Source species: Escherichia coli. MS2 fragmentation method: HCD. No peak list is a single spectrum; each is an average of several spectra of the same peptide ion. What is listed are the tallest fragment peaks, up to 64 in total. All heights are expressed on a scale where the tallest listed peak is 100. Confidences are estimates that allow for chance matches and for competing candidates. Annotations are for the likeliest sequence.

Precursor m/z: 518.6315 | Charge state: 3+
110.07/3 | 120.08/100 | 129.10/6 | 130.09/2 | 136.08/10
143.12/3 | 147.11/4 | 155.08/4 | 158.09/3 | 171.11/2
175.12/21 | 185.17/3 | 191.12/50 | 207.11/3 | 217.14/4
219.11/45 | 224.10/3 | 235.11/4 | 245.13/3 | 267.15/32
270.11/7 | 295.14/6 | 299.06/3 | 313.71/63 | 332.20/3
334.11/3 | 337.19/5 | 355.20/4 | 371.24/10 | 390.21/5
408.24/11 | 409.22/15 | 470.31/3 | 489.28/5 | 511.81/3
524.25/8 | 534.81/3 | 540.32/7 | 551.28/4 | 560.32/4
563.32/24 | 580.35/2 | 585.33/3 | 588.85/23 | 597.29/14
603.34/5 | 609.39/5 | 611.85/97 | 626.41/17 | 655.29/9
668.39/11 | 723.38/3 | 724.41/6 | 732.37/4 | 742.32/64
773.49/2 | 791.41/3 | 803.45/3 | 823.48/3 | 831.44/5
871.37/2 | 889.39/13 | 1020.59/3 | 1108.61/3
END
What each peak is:
175.12	y1
371.24	y3
626.41	y5
313.71	y5++
534.81	y9++
563.32	y10++
611.85	y11++
408.24	y11+++
668.39	y12++
219.11	b2
332.20	b3
158.09	y1-NH3
609.39	y5-NH3
724.41	y6-NH3
823.48	y7-NH3
1108.61	y10-NH3
603.34	y11-NH3++
191.12	a2
155.08	int. PG
270.11	int. PGS(fo)
597.29	int. PGS(fo)LVD
120.08	immonium F
Possible peptides: {"AFLPGS(fo)LVDVRPVR": "99%"}
Chemical formula: C71H116N20O19 | Bonds covered: 7 of 13 | Species: Escherichia coli | Order not shown by the fragments: A1-F2, S6-D9, V10-R11, P12-V13